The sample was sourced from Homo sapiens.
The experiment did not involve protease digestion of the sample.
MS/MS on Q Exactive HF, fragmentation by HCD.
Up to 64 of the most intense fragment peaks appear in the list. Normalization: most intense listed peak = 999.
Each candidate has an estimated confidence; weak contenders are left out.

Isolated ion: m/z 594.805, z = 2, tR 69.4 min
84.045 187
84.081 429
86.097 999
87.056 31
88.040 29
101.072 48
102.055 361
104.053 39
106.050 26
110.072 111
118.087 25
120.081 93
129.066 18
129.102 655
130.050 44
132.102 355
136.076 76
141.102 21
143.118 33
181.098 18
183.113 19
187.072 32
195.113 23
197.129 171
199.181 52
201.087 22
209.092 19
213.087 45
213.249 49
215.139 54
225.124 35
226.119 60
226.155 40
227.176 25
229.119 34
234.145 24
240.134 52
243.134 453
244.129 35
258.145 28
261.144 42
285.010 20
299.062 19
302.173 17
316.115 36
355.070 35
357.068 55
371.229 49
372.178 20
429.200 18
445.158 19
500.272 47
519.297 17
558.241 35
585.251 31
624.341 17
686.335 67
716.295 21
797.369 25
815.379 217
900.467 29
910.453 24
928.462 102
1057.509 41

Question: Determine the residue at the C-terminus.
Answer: The residue is leucine or isoleucine (L/I).

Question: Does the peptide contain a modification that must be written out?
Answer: No, none.

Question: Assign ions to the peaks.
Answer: {"y1+ +I": 132.102, "y2+ +E": 261.144, "b2+ +KE": 258.145, "b3+ +I": 371.229, "b4+ +E": 500.272, "b6+ +GE": 686.335, "b7+ +E": 815.379, "b8+ +I": 928.462, "b9+ +E": 1057.509, "y2-H2O+": 243.134, "b2-H2O+": 240.134, "b7-H2O+": 797.369, "b8-H2O+": 910.453, "a8+": 900.467, "int EG": 187.072, "int EGE": 316.115, "int EIE": 372.178, "int EIEG": 429.200, "int EGEE": 445.158, "Imm-E-H2O": 84.045, "Imm-K-NH3": 84.081, "Imm-L/I": 86.097, "Imm-E": 102.055}

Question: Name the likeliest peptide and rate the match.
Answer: KEIEGEEIEI
How sure: 99%
Alternative assignments: none found